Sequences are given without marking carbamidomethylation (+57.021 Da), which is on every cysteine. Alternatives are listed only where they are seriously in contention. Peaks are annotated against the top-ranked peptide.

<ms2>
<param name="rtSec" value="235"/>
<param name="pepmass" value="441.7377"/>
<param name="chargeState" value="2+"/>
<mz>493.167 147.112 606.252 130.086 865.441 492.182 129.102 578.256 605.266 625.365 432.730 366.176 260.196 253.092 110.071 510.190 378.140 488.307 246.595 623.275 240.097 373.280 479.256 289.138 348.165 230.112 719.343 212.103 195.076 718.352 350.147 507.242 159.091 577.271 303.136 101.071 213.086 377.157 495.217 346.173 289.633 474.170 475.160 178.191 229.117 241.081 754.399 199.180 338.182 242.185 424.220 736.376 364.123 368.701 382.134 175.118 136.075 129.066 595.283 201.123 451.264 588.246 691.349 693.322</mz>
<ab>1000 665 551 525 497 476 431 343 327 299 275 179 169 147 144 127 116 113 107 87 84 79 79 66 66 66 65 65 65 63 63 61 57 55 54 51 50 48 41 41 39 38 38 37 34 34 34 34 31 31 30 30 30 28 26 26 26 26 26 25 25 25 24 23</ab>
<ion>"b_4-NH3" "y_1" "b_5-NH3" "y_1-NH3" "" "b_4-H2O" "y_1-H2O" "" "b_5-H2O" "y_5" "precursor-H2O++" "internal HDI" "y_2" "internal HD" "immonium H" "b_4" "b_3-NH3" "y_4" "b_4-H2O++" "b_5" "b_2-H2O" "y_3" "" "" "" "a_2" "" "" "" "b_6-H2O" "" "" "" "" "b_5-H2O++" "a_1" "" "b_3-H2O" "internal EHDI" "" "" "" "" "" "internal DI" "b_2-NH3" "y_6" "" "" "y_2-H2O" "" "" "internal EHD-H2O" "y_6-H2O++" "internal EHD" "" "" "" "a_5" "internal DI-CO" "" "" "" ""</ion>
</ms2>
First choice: QEHDIIK [secure]
PTMs: none
Elemental formula: C38H63N11O13
Mass error: +0.2 ppm
Matched intensity: 76%
Bond coverage: 6 of 6

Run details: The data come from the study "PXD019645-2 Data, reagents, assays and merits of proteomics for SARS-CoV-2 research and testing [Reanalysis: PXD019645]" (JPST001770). Protease: trypsin. Instrument used: Orbitrap Fusion Lumos.